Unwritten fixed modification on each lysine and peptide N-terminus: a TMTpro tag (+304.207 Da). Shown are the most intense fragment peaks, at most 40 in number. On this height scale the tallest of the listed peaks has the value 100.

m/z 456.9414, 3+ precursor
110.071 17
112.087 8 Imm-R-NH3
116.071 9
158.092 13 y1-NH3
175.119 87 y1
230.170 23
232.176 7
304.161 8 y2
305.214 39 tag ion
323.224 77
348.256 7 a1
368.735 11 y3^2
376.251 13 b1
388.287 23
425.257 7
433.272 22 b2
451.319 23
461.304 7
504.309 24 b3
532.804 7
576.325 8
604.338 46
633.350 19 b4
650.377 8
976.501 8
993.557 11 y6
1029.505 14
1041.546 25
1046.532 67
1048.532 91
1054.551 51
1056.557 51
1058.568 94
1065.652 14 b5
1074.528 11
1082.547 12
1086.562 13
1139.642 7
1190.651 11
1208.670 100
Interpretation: AGAEKER (confident, 99%)
Modified residues: only the fixed ones | Error: +0.4 ppm | Cleavages seen: 6 of 6 | From protein: Hepatoma-derived growth factor-related protein 2 (Hdgfl2, Q3UMU9) | Taxon: Mus musculus | Order not shown by the fragments: none

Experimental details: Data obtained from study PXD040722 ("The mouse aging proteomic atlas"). Source species: Mus musculus. Protease for the digest: trypsin. Mass spectrometer: Orbitrap Fusion Lumos.